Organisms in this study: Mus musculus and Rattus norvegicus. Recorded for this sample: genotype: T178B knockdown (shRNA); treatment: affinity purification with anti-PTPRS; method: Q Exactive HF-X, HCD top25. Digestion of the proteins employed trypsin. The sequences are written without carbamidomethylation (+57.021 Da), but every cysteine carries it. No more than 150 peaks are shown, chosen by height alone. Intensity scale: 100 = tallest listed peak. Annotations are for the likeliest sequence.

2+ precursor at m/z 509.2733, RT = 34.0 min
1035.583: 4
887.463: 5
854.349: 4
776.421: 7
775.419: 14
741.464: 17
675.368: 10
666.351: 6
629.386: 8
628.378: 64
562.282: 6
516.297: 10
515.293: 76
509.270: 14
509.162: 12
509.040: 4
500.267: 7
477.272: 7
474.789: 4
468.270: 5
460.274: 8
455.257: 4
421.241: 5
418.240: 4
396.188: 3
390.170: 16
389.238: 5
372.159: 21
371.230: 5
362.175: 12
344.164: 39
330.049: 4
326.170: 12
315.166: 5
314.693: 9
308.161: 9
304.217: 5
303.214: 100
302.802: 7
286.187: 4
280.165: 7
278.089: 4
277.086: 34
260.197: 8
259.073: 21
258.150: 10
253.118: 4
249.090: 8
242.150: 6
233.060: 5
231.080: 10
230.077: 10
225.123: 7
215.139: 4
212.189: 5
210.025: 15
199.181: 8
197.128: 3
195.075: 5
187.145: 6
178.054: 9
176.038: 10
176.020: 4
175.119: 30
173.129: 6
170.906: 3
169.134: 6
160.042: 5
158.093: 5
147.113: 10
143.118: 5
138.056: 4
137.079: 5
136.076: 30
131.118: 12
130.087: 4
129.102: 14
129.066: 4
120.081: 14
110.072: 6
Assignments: 303.214 y2+ | 515.293 y4+ | 628.378 y5+ | 277.086 b2+ | 175.119 y1+ | 259.073 b2-H2O+ | 372.159 b3-H2O+ | 741.464 y6+ | 390.170 b3+ | 362.175 a3+ | 326.170 b3-CH4SO+ | 516.297 y4+ 13C | 258.150 y4++ | 176.038 b1+ | 314.693 y5++ | 249.090 a2+ | 629.386 y5+ 13C | 477.272 parent-CH4SO++ | 500.267 parent-H2O++ | 187.145 int. TI-CO | 158.093 y1-NH3+ | 304.217 y2+ 13C | 215.139 int. TI | 286.187 y2-NH3+ | 418.240 y3+ | 278.089 b2+ 13C | 197.128 int. TI-H2O
ID: (fo)-M(ox)TILPDKR
Assignment confidence: fairly high
Modified residues: formylation on the N-terminus and oxidation on M1 | Chemical formula: C43H76N12O14S | Calculated monoisotopic mass: 1016.5325 Da | Matched intensity: 54% | Backbone bonds with an ion: 7 of 7 | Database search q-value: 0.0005